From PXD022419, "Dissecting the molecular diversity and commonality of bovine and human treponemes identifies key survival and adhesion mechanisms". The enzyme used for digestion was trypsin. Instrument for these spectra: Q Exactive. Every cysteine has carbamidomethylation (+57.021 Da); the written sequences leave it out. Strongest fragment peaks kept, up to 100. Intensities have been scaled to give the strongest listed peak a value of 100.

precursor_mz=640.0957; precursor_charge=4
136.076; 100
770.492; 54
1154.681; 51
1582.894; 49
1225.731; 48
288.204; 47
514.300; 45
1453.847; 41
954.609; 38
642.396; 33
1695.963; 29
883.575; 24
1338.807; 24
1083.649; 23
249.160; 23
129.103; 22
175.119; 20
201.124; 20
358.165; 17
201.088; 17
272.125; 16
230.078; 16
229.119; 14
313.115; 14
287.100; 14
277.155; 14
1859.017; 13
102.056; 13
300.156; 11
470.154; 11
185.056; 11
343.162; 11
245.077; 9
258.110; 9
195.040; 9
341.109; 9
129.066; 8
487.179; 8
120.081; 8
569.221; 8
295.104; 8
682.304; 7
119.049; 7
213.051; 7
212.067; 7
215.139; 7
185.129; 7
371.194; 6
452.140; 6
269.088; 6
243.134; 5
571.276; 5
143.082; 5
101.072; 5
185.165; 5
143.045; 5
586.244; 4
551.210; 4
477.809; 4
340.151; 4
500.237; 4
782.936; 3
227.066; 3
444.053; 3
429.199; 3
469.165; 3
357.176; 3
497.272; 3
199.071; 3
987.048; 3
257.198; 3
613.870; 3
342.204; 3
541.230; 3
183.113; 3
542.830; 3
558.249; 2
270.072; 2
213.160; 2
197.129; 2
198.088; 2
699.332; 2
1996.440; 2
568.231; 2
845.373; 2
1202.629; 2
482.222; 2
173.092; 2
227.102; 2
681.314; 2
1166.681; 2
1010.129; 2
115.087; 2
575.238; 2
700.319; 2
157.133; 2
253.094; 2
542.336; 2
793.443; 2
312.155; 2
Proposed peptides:
- DNGAEVLYLEDLAAEAIKKPEIR | 99%
Mods: none
Error: +4.0 ppm
Explained intensity: 87%
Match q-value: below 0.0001
Order not fixed by the main ion series: D1-N2, A4-E5, P20-E21
Annotated peaks: 136.076: Imm-Y | 770.492: y6+ | 1154.681: y10+ | 1582.894: y14+ | 1225.731: y11+ | 288.204: y2+ | 514.300: y4+ | 1453.847: y13+ | 954.609: y8+ | 642.396: y5+ | 1695.963: y15+ | 883.575: y7+ | 1338.807: y12+ | 1083.649: y9+ | 249.160: int(LY-CO) | 175.119: y1+ | 201.124: int(EV-CO) | 358.165: int(LED) | 201.088: int(AE) | 272.125: int(AAE) | 230.078: b2+ | 229.119: int(EV) | 287.100: b3+ | 277.155: int(LY) | 1859.017: y16+ | 102.056: Imm-E | 300.156: int(AEV) | 470.154: b5-NH3+ | 343.162: int(AAEA) | 245.077: int(ED) | 258.110: int(GAE) | 341.109: b4-NH3+ | 129.066: int(GA) | 487.179: b5+ | 569.221: b6-NH3+ | 682.304: b7-NH3+ | 213.051: b2-NH3+ | 212.067: b2-H2O+ | 215.139: int(LE-CO) | 185.129: int(LA) | 371.194: int(DLAA) | 269.088: b3-H2O+ | 243.134: int(LE) | 143.082: int(AA) | 101.072: int(GA-CO) | 185.165: int(VL-CO) | 586.244: b6+ | 477.809: y8++ | 340.151: int(LED-H2O) | 782.936: y14-H2O++ | 227.066: int(ED-H2O) | 429.199: int(EDLA) | 469.165: b5-H2O+ | 357.176: int(GAEV) | 497.272: y4-NH3+ | 257.198: int(KK) | 342.204: int(EVL) | 270.072: b3-NH3+ | 213.160: int(VL) | 699.332: b7+ | 568.231: b6-H2O+ | 845.373: b8-NH3+ | 173.092: int(AE-CO) | 227.102: int(PE) | 681.314: b7-H2O+ | 115.087: int(AA-CO) | 157.133: int(LA-CO) | 542.336: y9++